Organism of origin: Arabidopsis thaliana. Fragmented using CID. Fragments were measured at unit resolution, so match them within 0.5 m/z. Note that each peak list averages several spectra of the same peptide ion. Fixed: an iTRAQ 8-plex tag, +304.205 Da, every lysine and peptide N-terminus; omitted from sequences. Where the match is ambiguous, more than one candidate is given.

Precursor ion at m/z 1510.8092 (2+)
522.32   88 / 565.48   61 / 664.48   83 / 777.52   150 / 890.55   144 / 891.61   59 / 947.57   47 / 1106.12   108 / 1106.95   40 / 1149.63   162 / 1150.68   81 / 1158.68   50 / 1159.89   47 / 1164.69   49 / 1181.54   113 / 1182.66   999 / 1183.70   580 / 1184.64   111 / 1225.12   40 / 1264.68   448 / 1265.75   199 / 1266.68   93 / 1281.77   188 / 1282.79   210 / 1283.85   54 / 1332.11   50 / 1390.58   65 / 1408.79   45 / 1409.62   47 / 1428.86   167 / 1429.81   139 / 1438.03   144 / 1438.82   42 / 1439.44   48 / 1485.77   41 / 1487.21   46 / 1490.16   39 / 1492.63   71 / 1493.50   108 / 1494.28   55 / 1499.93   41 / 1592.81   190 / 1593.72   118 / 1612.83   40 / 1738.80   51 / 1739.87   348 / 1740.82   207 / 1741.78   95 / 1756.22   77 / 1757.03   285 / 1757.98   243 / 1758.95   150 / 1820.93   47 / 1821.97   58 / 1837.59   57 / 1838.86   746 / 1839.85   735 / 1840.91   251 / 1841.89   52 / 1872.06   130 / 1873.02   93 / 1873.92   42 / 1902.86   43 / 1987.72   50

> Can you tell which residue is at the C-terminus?
Lysine (K)

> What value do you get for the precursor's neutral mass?
The neutral mass is 3019.604 Da, from (m/z − 1.00728) × 2.

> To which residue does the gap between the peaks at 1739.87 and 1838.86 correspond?
Observed difference: 98.99. Matching residue: valine (V). Residue mass: 99.07.

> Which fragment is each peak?
522.32 → y2
565.48 → b2
664.48 → b3
777.52 → b4
890.55 → b5
891.61 → b5 iso1
947.57 → b6
1149.63 → b8
1150.68 → b8 iso1
1164.69 → y8-H2O
1182.66 → y8
1183.70 → y8 iso1
1264.68 → b9
1265.75 → b9 iso1
1281.77 → y9
1390.58 → b11-H2O
1408.79 → b11
1409.62 → b11 iso1
1428.86 → y10
1429.81 → y10 iso1
1499.93 → y11
1592.81 → b13
1593.72 → b13 iso1
1612.83 → y12
1739.87 → b14
1740.82 → b14 iso1
1757.03 → y14
1757.98 → y14 iso1
1820.93 → b15-H2O
1821.97 → b15-NH3
1838.86 → b15
1839.85 → b15 iso1
1872.06 → y15
1873.02 → y15 iso1

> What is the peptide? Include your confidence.
- MEVLLGSDDGSLAFVPSEFTVAK [secure, 99%]

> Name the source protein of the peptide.
Plastocyanin minor isoform, chloroplastic (PETE, P11490), residues 73 to 95.

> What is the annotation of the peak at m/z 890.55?
You are looking at b5 at m/z 890.55, which corresponds to the first 5 residues (MEVLL), charge 1+.